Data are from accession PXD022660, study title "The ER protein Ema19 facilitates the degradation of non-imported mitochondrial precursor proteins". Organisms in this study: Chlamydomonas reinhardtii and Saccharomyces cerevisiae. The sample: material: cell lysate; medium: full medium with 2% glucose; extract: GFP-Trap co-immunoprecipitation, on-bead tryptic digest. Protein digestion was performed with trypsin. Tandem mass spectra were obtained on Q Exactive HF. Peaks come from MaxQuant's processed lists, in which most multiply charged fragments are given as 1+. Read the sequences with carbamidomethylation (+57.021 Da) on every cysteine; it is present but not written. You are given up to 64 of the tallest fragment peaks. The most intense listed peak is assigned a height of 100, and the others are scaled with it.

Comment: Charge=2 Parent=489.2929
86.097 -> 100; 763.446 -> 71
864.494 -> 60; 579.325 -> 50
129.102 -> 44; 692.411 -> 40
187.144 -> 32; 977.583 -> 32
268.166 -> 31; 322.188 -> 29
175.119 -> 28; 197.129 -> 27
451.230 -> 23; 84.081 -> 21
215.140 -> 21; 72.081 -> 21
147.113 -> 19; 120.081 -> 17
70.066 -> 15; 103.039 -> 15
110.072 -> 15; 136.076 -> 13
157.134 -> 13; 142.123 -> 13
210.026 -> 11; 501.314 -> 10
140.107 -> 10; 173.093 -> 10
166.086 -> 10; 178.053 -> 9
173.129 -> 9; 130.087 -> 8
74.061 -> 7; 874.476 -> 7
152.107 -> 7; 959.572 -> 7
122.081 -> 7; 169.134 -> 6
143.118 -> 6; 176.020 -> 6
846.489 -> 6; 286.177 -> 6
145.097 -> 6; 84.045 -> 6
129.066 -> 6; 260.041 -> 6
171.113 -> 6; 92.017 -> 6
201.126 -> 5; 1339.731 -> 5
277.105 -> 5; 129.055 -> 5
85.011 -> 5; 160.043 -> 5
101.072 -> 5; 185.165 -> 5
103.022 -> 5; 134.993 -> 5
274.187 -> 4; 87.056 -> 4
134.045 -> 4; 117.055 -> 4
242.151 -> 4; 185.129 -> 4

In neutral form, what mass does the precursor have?
Take the m/z, subtract 1.00728, multiply what remains by 2, and you get 976.571 Da.

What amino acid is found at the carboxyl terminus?
The residue is arginine (R).

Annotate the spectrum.
175.119 = y1, 322.188 = y2, 451.230 = y3, 579.325 = y4, 692.411 = y5, 763.446 = y6, 864.494 = y7, 215.140 = b2, 286.177 = b3, 846.489 = y7-H2O, 197.129 = b2-H2O, 268.166 = b3-H2O, 187.144 = a2, 977.583 = parent, 145.097 = int(TA-CO), 157.134 = int(AL-CO), 173.093 = int(TA), 185.129 = int(AL), 74.061 = immonium T, 84.045 = immonium E-H2O, 84.081 = immonium K-NH3, 86.097 = immonium L/I, 120.081 = immonium F

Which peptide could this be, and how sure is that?
LTALKEFR, firm

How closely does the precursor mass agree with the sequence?
By calculation the m/z is 489.2926, which means an error of +0.7 ppm.

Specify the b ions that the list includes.
b2 and b3.

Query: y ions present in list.
y1, y2, y3, y4, y5, y6 and y7.